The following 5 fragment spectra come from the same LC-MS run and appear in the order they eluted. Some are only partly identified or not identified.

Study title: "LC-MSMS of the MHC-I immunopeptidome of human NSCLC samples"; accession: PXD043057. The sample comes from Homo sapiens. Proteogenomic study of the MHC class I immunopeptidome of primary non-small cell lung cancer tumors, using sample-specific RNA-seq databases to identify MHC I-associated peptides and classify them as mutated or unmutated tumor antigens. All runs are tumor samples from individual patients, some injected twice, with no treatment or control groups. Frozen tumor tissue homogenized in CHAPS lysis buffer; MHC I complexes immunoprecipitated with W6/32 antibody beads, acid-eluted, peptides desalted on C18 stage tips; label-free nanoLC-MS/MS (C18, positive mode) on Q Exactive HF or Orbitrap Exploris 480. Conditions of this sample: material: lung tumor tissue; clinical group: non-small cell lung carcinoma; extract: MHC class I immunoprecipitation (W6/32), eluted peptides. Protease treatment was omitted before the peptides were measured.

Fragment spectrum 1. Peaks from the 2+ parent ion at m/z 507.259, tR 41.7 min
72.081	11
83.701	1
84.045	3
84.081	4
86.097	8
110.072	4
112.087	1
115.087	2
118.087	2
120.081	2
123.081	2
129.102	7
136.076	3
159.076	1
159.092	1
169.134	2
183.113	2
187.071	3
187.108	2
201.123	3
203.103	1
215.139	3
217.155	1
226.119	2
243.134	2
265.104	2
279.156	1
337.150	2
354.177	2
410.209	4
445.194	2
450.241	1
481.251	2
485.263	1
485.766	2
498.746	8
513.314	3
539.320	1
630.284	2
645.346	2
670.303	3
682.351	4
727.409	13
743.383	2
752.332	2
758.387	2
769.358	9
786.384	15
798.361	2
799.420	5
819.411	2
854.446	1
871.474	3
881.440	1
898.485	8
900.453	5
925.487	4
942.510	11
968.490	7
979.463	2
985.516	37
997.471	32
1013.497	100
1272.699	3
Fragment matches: none
Candidates, best first: unknown
Precursor neutral mass: 1012.503 Da

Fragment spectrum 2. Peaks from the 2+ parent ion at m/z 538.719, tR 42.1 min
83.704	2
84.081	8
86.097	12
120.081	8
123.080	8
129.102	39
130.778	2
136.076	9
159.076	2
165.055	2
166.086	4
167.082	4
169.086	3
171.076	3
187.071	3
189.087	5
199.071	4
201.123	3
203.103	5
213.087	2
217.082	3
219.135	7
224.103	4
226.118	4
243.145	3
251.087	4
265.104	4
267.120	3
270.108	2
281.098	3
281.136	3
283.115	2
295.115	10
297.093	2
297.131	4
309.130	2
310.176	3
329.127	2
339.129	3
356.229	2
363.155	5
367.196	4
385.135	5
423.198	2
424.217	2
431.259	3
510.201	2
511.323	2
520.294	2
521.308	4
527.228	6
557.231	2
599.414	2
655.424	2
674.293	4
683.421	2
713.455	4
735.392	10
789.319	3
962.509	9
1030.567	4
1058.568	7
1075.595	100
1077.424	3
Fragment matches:
  310.176 y2
  424.217 y3
  527.228 y4
  674.293 y5
  789.319 y6
  217.082 b2
  510.201 y4-NH3
  199.071 b2-H2O
  270.108 b3-H2O
  385.135 b4-H2O
  189.087 a2
  84.081 Imm-K-NH3
  120.081 Imm-F
  136.076 Imm-Y
Candidates, best first:
1) ESADFCNKY 0.90
Bond coverage: 6 of 8 | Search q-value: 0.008 | Precursor neutral mass: 1075.423 Da

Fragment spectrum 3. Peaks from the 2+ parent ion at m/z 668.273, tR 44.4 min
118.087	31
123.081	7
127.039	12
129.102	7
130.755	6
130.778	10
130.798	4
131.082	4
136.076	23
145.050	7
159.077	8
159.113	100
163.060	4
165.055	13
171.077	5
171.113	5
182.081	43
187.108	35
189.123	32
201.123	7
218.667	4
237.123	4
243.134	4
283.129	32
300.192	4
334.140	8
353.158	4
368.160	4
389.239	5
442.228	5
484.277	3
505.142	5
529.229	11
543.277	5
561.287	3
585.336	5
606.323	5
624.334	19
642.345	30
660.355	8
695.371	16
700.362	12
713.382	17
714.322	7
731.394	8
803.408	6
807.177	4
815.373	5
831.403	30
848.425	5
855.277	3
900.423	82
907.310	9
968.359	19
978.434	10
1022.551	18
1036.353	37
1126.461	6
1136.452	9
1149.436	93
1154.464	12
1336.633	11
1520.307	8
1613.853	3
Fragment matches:
  907.310 y7
  1036.353 y8
  1149.436 y9
  187.108 b2
  300.192 b3
  585.336 b5
  700.362 b6
  159.113 a2
  136.076 Imm-Y
Candidates, best first:
1) SVIERDM(+15.99)CTYC 0.80
2) another sequence or form 0.20
Precursor neutral mass: 1334.531 Da

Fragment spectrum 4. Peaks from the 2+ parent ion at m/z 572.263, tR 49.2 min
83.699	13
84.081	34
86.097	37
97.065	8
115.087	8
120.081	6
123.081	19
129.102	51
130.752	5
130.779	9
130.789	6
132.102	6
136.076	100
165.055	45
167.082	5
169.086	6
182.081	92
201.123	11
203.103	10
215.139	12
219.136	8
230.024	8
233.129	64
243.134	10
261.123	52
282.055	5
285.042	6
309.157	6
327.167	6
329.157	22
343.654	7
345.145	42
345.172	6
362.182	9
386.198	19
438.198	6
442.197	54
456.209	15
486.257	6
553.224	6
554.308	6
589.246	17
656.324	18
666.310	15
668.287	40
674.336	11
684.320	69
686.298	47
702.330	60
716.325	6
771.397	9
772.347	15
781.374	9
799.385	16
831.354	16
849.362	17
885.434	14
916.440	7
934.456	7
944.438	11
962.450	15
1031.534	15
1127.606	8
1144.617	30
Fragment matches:
  182.081 y1
  345.145 y2
  442.197 y3
  589.246 b5
  702.330 b6
  799.385 b7
  962.450 b8
  327.167 b3-H2O
  456.209 b4-H2O
  684.320 b6-H2O
  781.374 b7-H2O
  944.438 b8-H2O
  674.336 a6
  934.456 a8
  233.129 int. PY-CO
  261.123 int. PY
  486.257 int. KEDI
  84.081 Imm-K-NH3
  86.097 Imm-L/I
  136.076 Imm-Y
Candidates, best first:
1) ESKEDIPYY 0.95
Bond coverage: 4 of 8 | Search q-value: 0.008 | Precursor neutral mass: 1142.511 Da

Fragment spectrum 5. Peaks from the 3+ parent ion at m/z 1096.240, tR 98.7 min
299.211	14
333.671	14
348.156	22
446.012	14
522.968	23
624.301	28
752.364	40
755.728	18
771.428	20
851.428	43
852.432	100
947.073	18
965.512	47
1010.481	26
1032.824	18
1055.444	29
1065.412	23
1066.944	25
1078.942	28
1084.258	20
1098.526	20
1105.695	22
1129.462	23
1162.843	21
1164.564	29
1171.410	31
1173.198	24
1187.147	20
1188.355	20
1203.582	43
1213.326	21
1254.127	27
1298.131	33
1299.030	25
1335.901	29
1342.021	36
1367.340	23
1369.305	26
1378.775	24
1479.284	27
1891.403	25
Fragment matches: none
Candidates, best first: no reliable match
Precursor neutral mass: 3285.698 Da